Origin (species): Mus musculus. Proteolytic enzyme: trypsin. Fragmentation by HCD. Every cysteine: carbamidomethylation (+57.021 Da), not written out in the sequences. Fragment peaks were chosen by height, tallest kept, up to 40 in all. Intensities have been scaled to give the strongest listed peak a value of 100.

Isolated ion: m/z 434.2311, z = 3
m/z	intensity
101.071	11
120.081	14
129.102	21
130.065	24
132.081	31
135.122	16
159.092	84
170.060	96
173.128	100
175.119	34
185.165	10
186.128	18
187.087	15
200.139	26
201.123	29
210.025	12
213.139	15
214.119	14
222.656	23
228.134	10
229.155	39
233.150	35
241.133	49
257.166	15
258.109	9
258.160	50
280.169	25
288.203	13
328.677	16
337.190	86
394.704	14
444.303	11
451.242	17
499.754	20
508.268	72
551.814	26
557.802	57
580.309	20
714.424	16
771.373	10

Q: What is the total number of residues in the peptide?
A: A total of 10 residues.

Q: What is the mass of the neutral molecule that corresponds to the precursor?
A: The m/z less the proton mass (1.00728), all multiplied by 3, is 1299.671 Da.

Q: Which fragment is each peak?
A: y1 +R = 175.119; y2 +I = 288.203; y3 +R = 444.303; y3++ = 222.656; y4++ +N(deam) = 280.169; y5++ +N = 337.190; y6++ +D = 394.704; y7++ +L = 451.242; y8++ +N = 508.268; y9++ +V = 557.802; y5-NH3++ = 328.677; y6-NH3 = 771.373; y8-NH3++ = 499.754; a2 = 258.160; int. NL-CO = 200.139; int. VN = 214.119; int. NL = 228.134; immonium W = 159.092

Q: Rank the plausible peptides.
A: WVNLDNN(deam)RIR (95%)

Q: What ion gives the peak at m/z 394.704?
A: That's y6++ at m/z 394.704, in other words the last 6 residues (DNNRIR), charge 2+.

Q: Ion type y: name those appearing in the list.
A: y1, y2, y3, y4, y5, y6, y7, y8 and y9.